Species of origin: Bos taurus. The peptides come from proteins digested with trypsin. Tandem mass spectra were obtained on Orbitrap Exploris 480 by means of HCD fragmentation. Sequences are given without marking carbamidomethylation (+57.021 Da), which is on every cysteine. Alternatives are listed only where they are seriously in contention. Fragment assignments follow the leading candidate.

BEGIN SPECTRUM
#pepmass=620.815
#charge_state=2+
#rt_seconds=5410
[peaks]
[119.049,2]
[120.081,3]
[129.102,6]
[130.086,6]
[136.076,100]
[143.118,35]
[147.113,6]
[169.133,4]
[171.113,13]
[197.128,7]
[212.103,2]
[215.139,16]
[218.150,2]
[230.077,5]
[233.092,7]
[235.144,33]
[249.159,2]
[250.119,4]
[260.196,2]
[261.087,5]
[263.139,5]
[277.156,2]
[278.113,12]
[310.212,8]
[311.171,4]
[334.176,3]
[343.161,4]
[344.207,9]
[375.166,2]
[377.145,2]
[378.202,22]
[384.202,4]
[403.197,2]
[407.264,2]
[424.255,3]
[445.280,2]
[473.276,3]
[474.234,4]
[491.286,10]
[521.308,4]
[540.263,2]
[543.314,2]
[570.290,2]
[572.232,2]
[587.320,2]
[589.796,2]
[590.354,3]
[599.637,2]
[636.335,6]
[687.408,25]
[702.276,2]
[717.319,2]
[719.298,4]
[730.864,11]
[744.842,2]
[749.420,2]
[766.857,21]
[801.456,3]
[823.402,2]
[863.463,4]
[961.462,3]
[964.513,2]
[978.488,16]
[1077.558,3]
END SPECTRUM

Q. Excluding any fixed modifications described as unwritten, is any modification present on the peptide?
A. No, there is none to report.

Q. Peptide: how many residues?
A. It has 10 residues.

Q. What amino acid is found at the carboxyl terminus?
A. Lysine, i.e. K.

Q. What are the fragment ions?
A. 120.081 -> Imm-F, 129.102 -> y1-H2O, 130.086 -> y1-NH3, 136.076 -> Imm-Y, 147.113 -> y1, 235.144 -> a2, 260.196 -> y2, 263.139 -> b2, 343.161 -> internal DNI, 377.145 -> internal DNF, 407.264 -> y3, 521.308 -> y4, 636.335 -> y5, 749.420 -> y6, 863.463 -> y7, 961.462 -> y8-NH3, 978.488 -> y8, 1077.558 -> y9

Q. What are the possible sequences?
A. YVDNIDNFLK
Estimated probability: 0.99

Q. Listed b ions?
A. b2.

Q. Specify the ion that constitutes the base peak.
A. m/z 136.076 corresponds to Imm-Y, i.e. the immonium ion of tyrosine.

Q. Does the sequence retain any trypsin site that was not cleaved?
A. No site was missed.

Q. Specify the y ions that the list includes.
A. y1, y2, y3, y4, y5, y6, y7, y8 and y9.